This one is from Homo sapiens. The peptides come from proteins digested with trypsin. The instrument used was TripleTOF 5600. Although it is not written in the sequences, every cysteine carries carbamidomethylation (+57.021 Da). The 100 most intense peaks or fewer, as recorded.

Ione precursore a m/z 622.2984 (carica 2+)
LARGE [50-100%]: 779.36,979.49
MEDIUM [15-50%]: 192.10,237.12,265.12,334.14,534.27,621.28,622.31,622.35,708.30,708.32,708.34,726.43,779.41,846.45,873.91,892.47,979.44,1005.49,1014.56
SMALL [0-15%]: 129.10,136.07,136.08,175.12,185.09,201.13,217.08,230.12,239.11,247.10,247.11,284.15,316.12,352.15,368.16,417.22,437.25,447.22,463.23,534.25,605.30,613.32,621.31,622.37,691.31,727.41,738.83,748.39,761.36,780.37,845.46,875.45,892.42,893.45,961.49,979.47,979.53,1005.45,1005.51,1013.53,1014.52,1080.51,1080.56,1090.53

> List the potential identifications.
  YTSLASSANSSR	99%

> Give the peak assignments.
175.12 is y1, 463.23 is y4, 534.27 is y5, 708.32 is y7, 779.36 is y8, 979.47 is y10, 1080.51 is y11, 265.12 is b2, 352.15 is b3, 691.31 is y7-NH3, 761.36 is y8-H2O, 334.14 is b3-H2O, 447.22 is b4-H2O, 605.30 is b6-H2O, 237.12 is a2, 136.07 is immonium Y, 780.37 is y8 13C

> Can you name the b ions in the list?
b2 and b3.

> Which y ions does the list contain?
y1, y4, y5, y7, y8, y10 and y11.

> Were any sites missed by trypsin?
None.